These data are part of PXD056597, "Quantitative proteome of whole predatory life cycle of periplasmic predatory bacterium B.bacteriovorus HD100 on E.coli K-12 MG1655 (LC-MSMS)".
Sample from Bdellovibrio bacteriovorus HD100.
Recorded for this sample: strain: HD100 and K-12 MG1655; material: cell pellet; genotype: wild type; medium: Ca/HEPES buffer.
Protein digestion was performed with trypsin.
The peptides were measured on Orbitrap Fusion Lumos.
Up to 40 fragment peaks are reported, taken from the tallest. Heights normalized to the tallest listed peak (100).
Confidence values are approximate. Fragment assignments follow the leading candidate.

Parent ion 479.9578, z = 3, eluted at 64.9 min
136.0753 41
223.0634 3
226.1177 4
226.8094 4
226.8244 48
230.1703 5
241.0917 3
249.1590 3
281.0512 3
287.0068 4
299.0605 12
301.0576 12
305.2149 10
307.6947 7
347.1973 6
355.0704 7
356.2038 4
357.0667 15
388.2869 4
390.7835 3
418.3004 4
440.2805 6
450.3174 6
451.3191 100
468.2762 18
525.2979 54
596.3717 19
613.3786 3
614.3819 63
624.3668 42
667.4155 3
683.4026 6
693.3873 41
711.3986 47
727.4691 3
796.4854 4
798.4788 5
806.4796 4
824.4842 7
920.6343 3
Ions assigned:
451.32 → y1 +K[TMTpro]
614.38 → y2 +Y
307.69 → y2^2
727.47 → y3 +L
468.28 → b1 +[TMTpro]-Y
525.30 → b2 +G
624.37 → b3 +V
711.40 → b4 +S
824.48 → b5 +L
796.49 → y4-H2O
693.39 → b4-H2O
806.48 → b5-H2O
440.28 → a1
596.37 → a3
683.40 → a4
136.08 → immonium Y
305.21 → whole tag
Best match: [TMTpro]-YGVSLYK[TMTpro]
Certainty: 99%
Other possibilities: none found
Modifications: a TMTpro tag on the N-terminus and a TMTpro tag on K7
Formula: C56[13C]14H110N10[15N]4O17
Precursor error: -0.6 ppm
Share of listed intensity explained: 74%
Bonds covered: 6 of 6
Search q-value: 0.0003
Protein match: Putative serine/threonine protein phosphatase (Bd2641, Q6MJX5)
Location: 248-254
Neutral mass: 1436.852 Da
Stretches of unproven order: none